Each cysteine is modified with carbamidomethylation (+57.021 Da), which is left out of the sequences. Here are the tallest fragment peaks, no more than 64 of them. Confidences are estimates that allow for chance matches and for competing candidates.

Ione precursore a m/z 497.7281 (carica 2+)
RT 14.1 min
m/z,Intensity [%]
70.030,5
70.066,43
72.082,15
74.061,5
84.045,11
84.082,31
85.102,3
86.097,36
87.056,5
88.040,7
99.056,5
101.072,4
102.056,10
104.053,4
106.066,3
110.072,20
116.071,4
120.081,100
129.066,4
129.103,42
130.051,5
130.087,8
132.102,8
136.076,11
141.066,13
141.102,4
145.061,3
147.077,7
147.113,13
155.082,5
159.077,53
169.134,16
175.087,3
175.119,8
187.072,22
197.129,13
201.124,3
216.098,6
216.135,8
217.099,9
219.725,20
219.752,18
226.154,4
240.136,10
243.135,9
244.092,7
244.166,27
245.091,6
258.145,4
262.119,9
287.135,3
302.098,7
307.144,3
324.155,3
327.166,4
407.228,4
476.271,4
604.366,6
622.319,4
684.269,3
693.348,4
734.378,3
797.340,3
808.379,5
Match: DADATNYPK (firm, 99%)
Mods: none
Molecular formula: C42H63N11O17
Calculated mass: 993.4403 Da
Precursor error: +1.3 ppm
Bond coverage: 6 of 8
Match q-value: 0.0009
Protein match: Glideosome-associated protein 50 (GAP50, Q8I2X3)
Location: 135-143
Stretches of unproven order: D1-A2, T5-N6
Peak identities:
Imm-P: 70.07
Imm-T: 74.06
Imm-K-NH3: 84.08
Imm-N: 87.06
a1: 88.04
y1-H2O: 129.10
y1-NH3: 130.09
Imm-Y: 136.08
y1: 147.11
a2: 159.08
b2: 187.07
y2-H2O: 226.15
y2: 244.17
int(ATN): 287.14
b3: 302.10
y3: 407.23
y5: 622.32
y6: 693.35
y7: 808.38

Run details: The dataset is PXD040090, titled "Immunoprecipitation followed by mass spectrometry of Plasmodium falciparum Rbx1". The sample comes from Plasmodium falciparum 3D7. Experimental condition: treatment: Myc-Trap immunoprecipitation; extract: anti-Myc immunoprecipitate eluate. The digest was prepared with trypsin. Mass spectrometer Q Exactive HF, fragmentation HCD.